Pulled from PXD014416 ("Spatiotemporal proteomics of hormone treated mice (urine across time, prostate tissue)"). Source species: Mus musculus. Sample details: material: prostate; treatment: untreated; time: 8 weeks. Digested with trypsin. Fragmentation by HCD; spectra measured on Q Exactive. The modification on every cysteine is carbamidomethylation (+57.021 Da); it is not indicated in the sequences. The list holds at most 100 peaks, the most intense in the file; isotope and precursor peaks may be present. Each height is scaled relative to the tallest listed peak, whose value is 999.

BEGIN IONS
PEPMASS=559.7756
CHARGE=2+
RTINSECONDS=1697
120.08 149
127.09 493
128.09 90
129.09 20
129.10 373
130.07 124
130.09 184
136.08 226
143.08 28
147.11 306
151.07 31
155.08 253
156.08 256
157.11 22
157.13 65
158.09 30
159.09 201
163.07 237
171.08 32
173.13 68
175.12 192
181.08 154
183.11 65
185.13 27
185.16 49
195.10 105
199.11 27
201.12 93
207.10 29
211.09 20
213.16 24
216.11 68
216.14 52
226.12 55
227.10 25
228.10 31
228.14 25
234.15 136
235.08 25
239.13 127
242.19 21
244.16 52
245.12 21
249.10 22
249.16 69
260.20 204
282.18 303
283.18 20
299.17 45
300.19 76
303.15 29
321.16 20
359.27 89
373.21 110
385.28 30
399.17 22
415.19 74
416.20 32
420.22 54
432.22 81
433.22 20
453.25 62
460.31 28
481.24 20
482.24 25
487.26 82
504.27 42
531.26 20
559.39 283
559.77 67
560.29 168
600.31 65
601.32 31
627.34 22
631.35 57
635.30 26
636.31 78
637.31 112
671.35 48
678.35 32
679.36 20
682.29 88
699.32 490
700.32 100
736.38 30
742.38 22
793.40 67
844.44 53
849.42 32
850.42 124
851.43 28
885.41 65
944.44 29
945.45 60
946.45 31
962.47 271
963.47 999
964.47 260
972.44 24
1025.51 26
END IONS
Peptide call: RAPQMDWSK
Chance of being right: 99%
Close rivals: none found
Modified residues: none
Elemental formula: C48H75N15O14S
Mass error: +2.5 ppm
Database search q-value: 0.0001
Observed mass: 1117.537 Da
Ions assigned:
129.10: y1-H2O+
130.09: y1-NH3+
147.11: y1+
159.09: immonium W
216.14: y2-H2O+
228.14: b2+
234.15: y2+
420.22: y3+
453.25: b4+
559.77: prec++
682.29: b6-NH3+
699.32: b6+
700.32: b6+ iso1
885.41: b7+
944.44: a8+
972.44: b8+